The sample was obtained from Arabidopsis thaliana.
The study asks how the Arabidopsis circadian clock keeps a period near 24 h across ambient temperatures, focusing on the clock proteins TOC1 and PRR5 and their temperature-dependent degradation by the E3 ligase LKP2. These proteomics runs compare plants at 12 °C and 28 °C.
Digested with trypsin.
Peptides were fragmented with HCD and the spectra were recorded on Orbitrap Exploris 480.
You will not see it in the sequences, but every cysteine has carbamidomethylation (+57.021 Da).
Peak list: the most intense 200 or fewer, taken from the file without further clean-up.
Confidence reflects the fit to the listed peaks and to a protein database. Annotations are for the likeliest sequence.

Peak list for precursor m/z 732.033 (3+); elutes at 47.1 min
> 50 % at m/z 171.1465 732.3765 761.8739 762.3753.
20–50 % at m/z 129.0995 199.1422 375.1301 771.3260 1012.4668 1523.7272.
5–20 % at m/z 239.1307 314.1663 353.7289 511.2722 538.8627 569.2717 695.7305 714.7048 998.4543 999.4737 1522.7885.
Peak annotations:
569.2717  y4
771.3260  y6
1012.4668  y9
761.8739  y14(2+)
199.1422  b2
314.1663  b3
171.1465  a2
375.1301  int. DAMG
762.3753  y14(2+)+i
First choice: VVDAMGVPIDGKGALSDHEQR
ID confidence: 0.90
Formula: C92H152N28O32S | Matched intensity: 54% | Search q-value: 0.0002 | Measured neutral mass: 2193.077 Da